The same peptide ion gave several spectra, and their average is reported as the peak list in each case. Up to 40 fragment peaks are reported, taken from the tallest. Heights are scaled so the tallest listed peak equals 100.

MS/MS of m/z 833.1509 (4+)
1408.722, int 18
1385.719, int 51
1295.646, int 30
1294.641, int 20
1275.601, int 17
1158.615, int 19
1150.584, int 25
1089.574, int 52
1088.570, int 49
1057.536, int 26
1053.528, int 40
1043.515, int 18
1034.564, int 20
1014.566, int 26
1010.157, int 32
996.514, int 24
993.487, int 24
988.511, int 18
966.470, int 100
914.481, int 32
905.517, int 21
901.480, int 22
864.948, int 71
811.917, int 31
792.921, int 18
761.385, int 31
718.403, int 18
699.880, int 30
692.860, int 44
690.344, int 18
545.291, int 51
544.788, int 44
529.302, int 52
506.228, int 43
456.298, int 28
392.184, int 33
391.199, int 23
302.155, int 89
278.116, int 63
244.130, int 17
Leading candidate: MAVMPEEELWKTFDTHPEGLNLAEVESAR
Est. probability: 90%
Alternatives: none in contention
Modifications: none | Molecular formula: C146H225N37O48S2 | Explained intensity: 33%
Fragment annotation:
966.47  y25³⁺
302.16  b3
692.86  y13²⁺
1010.16  y26³⁺
761.39  y7
811.92  y15²⁺
1057.54  y19²⁺
1150.58  y20²⁺
993.49  y18²⁺
1158.62  y11
690.34  y6
988.51  y9

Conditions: Material from Escherichia coli was analysed. Method used for fragmentation: HCD.